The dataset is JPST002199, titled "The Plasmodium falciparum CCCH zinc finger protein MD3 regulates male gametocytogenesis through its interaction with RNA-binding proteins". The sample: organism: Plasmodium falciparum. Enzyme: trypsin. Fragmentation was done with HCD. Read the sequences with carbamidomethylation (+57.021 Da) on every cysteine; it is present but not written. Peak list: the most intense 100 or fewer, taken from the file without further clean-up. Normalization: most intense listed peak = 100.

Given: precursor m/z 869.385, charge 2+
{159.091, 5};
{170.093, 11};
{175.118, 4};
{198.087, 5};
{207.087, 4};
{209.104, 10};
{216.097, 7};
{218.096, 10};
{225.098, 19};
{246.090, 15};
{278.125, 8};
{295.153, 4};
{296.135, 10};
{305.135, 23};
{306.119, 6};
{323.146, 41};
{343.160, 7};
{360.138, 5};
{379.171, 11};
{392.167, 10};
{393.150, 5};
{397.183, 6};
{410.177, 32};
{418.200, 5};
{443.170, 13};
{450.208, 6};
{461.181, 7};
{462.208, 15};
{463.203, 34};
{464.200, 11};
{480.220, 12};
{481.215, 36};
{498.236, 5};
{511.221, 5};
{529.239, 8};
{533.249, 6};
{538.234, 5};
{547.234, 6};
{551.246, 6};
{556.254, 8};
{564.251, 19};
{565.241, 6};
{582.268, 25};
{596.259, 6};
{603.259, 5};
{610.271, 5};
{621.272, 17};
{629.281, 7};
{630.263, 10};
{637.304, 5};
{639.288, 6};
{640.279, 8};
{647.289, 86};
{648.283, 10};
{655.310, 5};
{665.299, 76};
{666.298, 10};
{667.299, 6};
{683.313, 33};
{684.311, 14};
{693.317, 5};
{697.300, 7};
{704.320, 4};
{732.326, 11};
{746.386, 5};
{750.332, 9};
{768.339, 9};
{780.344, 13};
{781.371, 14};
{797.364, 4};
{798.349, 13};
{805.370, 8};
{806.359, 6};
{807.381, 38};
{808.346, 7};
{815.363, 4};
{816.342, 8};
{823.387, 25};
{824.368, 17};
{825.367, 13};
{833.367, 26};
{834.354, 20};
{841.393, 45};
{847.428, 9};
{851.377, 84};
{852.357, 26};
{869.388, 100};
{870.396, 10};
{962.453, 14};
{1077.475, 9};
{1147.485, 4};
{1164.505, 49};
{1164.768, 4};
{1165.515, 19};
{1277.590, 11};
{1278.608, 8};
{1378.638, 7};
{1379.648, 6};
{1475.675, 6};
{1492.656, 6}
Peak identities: {"175.118": "y1", "218.096": "a2", "246.090": "b2", "360.138": "b3", "418.200": "y3", "443.170": "b4-H2O", "461.181": "b4", "556.254": "b5-H2O", "639.288": "y11++", "746.386": "y6", "847.428": "y7", "869.388": "prec++", "962.453": "y8", "1077.475": "y9", "1147.485": "y10-NH3", "1164.505": "y10", "1165.515": "y10 13C", "1277.590": "y11", "1278.608": "y11 13C", "1378.638": "y12", "1379.648": "y12 13C", "1475.675": "y13-NH3", "1492.656": "y13"}
Peptide: NMNTISDDTNTINER (very likely)
PTMs: none | Calculated mass: 1736.7635 Da | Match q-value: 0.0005 | Neutral mass: 1736.755 Da